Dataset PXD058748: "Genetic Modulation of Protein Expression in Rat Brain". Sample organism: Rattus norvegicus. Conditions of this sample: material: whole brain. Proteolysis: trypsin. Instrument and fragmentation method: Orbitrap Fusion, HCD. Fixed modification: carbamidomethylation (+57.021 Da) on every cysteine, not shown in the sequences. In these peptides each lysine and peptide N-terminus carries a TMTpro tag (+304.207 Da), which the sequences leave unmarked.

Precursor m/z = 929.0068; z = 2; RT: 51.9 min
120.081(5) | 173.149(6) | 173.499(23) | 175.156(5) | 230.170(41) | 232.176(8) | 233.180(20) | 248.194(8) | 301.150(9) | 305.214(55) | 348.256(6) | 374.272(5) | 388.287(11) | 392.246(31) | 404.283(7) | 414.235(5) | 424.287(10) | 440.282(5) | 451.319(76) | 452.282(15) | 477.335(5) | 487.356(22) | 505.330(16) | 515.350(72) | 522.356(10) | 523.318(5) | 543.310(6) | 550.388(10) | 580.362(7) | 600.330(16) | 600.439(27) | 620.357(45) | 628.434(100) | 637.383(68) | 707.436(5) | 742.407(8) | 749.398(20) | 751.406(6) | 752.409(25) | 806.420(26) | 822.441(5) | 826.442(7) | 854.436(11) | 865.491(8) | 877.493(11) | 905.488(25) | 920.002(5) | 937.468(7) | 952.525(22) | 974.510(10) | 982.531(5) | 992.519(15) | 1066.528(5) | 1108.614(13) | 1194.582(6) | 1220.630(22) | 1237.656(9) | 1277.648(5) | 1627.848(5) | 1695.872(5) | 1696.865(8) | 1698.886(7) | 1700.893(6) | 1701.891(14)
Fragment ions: 305.214 tag ion, 392.246 b1, 451.319 y1, 477.335 a2, 505.330 b2, 580.362 y2, 620.357 b3, 637.383 y3, 749.398 b4, 752.409 y4, 806.420 b5, 865.491 y5, 877.493 a6, 905.488 b6, 920.002 parent-H2O 2+, 952.525 y6, 974.510 b7-H2O, 992.519 b7, 1108.614 y8, 1220.630 b9, 1237.656 y9, 1277.648 b10
Interpretation: SLDEGVSIDGEK - 0.99
Modified residues: only the fixed ones; Calculated monoisotopic mass: 1856.0024 Da; Error: -1.8 ppm; Share of listed intensity explained: 48%; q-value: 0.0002; Protein match: Voltage-dependent R-type calcium channel subunit alpha-1E (Cacna1e, Q07652); Organism: Rattus norvegicus; Neutral mass: 1855.999 Da